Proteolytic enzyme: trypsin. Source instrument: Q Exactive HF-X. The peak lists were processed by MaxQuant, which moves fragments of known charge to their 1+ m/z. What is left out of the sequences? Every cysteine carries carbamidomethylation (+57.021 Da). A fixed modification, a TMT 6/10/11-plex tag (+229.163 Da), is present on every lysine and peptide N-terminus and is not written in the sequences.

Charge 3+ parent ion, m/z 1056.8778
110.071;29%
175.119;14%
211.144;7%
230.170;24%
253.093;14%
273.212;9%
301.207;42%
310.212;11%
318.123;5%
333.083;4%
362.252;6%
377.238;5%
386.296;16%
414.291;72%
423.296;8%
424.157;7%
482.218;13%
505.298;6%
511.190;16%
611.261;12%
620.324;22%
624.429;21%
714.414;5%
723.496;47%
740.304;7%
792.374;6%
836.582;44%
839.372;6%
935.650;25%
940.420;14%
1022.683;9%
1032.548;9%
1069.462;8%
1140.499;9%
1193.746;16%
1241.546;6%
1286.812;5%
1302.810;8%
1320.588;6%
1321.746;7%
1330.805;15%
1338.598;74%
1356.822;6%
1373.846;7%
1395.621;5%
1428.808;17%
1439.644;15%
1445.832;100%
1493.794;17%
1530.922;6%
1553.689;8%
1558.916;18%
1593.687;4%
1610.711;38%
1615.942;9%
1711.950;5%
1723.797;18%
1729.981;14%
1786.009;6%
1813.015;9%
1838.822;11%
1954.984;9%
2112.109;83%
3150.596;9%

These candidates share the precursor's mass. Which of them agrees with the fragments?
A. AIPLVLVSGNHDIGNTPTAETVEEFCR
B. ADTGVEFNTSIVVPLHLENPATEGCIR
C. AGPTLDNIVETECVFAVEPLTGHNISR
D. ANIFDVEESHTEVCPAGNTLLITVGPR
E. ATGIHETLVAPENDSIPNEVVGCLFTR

A fits best. Ion types: b and y; matched: 28 for A, 2 for B, 2 for C, 2 for D and 2 for E.

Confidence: very strong
Explained peaks: 110.071 [Imm-H] | 175.119 [y1] | 211.144 [int IP] | 230.170 [cleaved tag] | 253.093 [int HD] | 273.212 [a1] | 301.207 [b1] | 310.212 [int PLV] | 318.123 [y2-NH3] | 386.296 [a2] | 414.291 [b2] | 423.296 [int IPLV] | 424.157 [int GNHD] | 482.218 [y3] | 611.261 [y4] | 624.429 [b4] | 714.414 [b12-H2O 2+] | 723.496 [b5] | 740.304 [y5] | 836.582 [b6] | 839.372 [y6] | 935.650 [b7] | 940.420 [y7] | 1022.683 [b8] | 1069.462 [y8] | 1140.499 [y9] | 1193.746 [b10] | 1241.546 [y10] | 1302.810 [a11] | 1320.588 [y11-H2O] | 1330.805 [b11] | 1338.598 [y11] | 1428.808 [b12-NH3] | 1439.644 [y12] | 1445.832 [b12] | 1530.922 [a13] | 1553.689 [y13] | 1558.916 [b13] | 1593.687 [y14-NH3] | 1610.711 [y14] | 1615.942 [b14] | 1723.797 [y15] | 1729.981 [b15] | 1813.015 [b16-H2O] | 1838.822 [y16]